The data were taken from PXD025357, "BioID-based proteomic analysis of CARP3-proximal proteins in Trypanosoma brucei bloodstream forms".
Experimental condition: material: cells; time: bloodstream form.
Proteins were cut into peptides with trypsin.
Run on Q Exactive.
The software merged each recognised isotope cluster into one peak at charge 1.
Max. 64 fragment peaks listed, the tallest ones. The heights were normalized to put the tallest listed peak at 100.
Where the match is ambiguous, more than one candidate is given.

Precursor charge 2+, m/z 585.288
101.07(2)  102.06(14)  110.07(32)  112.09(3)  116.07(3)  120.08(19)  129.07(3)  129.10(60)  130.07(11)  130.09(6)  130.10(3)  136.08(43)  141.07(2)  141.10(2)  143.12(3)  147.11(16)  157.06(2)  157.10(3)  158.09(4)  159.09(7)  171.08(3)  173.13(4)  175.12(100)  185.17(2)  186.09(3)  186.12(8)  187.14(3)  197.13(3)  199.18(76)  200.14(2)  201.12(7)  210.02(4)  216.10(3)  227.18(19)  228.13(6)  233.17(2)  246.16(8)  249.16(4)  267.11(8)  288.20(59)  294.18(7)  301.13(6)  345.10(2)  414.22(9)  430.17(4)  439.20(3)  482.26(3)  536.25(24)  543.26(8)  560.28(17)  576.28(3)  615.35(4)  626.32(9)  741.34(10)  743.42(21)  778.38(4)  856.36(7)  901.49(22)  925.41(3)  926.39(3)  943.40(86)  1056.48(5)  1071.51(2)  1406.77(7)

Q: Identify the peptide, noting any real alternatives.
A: LLSDDGSSTFK
Match probability: 0.99

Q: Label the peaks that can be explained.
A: 120.08 (immonium F); 129.10 (y1-18); 130.09 (y1-17); 147.11 (y1); 199.18 (a2); 227.18 (b2); 294.18 (y2); 482.26 (y4); 576.28 (precursor-18(2+)); 626.32 (y6); 741.34 (y7); 856.36 (y8); 926.39 (y9-17); 943.40 (y9); 1056.48 (y10)

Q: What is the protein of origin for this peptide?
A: Coatomer subunit gamma (Tb11.01.3740, Q382Z1), residues 405 to 415.

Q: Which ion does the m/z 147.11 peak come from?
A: You are looking at y1 at m/z 147.11, which corresponds to the last residue (K), charge 1+.

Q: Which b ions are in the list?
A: b2.

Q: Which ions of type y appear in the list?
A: y1, y2, y4, y6, y7, y8, y9 and y10.